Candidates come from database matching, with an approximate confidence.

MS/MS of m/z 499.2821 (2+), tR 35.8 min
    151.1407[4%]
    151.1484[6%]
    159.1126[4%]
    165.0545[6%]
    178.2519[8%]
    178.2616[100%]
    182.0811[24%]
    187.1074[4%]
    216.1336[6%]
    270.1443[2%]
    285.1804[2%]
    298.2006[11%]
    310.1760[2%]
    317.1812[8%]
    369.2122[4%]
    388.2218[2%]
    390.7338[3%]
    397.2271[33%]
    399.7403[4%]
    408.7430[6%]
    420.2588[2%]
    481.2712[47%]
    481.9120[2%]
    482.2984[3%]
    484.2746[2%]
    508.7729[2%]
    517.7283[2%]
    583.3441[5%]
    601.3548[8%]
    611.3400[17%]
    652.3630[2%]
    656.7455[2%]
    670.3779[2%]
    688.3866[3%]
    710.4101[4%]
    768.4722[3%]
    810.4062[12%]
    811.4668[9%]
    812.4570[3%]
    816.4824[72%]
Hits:
1. VSTVLTSKY, probability 0.99
Calculated monoisotopic mass: 996.5492 Da
Error: +0.5 ppm
Cleavages seen: 6 of 8
Residues the ladder does not order: V1-S2, L5-T6
Peaks accounted for:
159.1126 → a2
182.0811 → y1
187.1074 → b2
216.1336 → SK internal
270.1443 → b3-H2O
310.1760 → y2
317.1812 → TSK internal
369.2122 → b4-H2O
397.2271 → y7-H2O++
399.7403 → b8-H2O++
408.7430 → b8++
482.2984 → b5-H2O
583.3441 → b6-H2O
601.3548 → b6
611.3400 → y5
670.3779 → b7-H2O
688.3866 → b7
710.4101 → y6
816.4824 → b8

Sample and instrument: Sample: Homo sapiens. Immunopeptidomics atlas of medulloblastoma: HLA class I and class II peptides were immunoprecipitated from tumors of patients and sequenced by LC-MS/MS to find tumor-associated antigens, compared against a benign immunopeptidome database and integrated with transcriptomic and epigenetic data. Each tumor gives HLA class I and, for some, class II eluates, often with repeated injections. Recorded for this sample: material: brain tumor tissue; clinical group: medulloblastoma; extract: HLA class I immunoprecipitation (W6/32). Protease treatment was omitted before the peptides were measured. Spectra were acquired by CID fragmentation; the instrument was Orbitrap Fusion Lumos.